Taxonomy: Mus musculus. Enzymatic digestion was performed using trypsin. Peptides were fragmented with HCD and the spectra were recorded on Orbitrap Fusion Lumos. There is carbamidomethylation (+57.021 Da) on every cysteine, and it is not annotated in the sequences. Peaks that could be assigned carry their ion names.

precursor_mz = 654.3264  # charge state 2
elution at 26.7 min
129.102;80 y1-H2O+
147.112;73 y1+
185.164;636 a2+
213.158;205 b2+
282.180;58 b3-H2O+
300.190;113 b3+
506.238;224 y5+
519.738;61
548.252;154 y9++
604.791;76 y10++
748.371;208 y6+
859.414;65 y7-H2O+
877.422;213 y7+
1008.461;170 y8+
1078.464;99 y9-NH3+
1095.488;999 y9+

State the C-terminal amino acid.
Lysine (K).

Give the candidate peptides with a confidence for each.
VISMEK[GG]GGNMK
Confidence: very high
Other possibilities: n/a

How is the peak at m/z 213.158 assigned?
m/z 213.158 is b2+: the first 2 residues (VI), charge 1+.

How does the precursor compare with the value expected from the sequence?
The m/z calculates to 654.3259, so the error is +0.7 ppm.

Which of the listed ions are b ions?
b2 and b3.

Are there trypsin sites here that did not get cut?
No.